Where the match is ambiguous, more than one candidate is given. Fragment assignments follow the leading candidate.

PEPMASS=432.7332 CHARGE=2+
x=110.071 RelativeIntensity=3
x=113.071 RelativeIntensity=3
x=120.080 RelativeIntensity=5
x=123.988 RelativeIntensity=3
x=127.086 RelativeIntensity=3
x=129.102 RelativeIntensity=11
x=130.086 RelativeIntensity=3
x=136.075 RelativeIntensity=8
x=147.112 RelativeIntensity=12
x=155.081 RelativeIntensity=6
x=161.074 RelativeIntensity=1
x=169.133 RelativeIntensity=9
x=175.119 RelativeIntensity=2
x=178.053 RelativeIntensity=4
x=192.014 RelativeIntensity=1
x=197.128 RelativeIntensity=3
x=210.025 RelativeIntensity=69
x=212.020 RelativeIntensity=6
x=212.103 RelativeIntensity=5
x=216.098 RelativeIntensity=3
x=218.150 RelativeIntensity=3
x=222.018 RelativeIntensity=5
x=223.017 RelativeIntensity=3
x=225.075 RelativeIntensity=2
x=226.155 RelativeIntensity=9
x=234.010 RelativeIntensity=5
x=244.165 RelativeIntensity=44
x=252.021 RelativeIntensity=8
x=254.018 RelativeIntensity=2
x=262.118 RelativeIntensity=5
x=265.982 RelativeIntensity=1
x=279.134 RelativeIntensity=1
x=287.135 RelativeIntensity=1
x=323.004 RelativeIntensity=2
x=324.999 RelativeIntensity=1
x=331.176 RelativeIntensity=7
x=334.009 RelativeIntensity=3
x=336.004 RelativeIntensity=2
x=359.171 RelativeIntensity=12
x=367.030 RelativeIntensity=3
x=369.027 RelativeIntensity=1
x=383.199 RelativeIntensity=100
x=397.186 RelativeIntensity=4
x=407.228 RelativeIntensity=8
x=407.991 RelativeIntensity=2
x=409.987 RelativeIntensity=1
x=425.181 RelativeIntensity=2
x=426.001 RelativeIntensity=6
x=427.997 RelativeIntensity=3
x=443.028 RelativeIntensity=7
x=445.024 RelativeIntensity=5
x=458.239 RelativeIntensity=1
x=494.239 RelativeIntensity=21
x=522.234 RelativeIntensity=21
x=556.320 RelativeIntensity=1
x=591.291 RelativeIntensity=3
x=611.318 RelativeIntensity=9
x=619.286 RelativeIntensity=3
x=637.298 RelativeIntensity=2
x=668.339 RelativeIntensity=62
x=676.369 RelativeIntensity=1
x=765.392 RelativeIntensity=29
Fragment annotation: y1 +K at 147.112, y2 +P at 244.165, y3 +Y at 407.228, y5 +GF at 611.318, y6 +G at 668.339, y7 +P at 765.392, y7++ at 383.199, b2 +VP at 197.128, b5 +GGF at 458.239, y1-H2O at 129.102, y1-NH3 at 130.086, a2 at 169.133, a3 at 226.155, int PG-CO at 127.086, int PG at 155.081, int PGG at 212.103, int GGF at 262.118, int PGGF at 359.171, int GGFY at 425.181, int PGGFY at 522.234, int PGGFYP at 619.286, imm(F) at 120.080, imm(Y) at 136.075
ID: VPGGFYPK, 99%
Cleavages seen: 6 of 7; Observed mass: 863.452 Da; Residues whose order the peaks leave open: G4-F5

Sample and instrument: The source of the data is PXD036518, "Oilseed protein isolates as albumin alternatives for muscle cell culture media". Sample conditions: organism: Brassica napus; material: rapeseed protein isolate; extract: alkaline extraction, acid precipitation, soluble at pH 7.2, ultrafiltration 3 kDa. The proteins underwent trypsin digestion. Fragmentation: HCD; instrument: Orbitrap Exploris 480.